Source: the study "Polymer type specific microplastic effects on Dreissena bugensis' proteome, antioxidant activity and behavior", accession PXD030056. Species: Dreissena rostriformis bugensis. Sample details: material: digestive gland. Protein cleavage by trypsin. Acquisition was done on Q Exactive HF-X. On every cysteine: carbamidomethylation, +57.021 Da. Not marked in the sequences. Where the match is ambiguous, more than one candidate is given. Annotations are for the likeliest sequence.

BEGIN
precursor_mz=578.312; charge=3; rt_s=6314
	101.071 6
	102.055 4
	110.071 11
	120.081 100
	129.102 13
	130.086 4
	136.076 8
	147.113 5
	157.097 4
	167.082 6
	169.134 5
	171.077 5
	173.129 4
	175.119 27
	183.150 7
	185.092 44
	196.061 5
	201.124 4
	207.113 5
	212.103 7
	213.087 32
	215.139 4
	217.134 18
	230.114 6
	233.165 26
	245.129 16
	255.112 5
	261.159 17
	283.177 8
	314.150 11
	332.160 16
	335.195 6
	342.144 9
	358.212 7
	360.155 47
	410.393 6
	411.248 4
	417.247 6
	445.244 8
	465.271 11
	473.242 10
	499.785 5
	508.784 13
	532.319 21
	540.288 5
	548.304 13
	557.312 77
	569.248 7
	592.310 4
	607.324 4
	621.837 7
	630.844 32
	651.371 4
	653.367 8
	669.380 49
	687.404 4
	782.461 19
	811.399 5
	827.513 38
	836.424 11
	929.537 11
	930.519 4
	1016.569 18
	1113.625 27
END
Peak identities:
m/z 101.071: Q immonium
m/z 110.071: H immonium
m/z 120.081: F immonium
m/z 175.119: y1
m/z 185.092: a2
m/z 212.103: int TQ-H2O
m/z 213.087: b2
m/z 217.134: int PF-CO
m/z 230.114: int TQ
m/z 233.165: int FL-CO
m/z 245.129: int PF
m/z 261.159: int FL
m/z 332.160: a3
m/z 335.195: y5++
m/z 342.144: b3-H2O
m/z 358.212: int PFL
m/z 360.155: b3
m/z 445.244: a4
m/z 465.271: y7++
m/z 473.242: b4
m/z 499.785: y8-H2O++
m/z 508.784: y8++
m/z 532.319: y4
m/z 548.304: y9-H2O++
m/z 557.312: y9++
m/z 592.310: b10-H2O++
m/z 621.837: y10-H2O++
m/z 630.844: y10++
m/z 651.371: y5-H2O
m/z 669.380: y5
m/z 782.461: y6
m/z 929.537: y7
m/z 1016.569: y8
m/z 1113.625: y9
Best hit: DPFLFPSFIHTQKR [secure]
Explained intensity: 78%
Bonds covered: 10 of 13
Source protein: Catalase (DPMN_042143, A0A9D4HWP6)
Precursor neutral mass: 1731.914 Da
Stretches of unproven order: D1-P2, T11-K13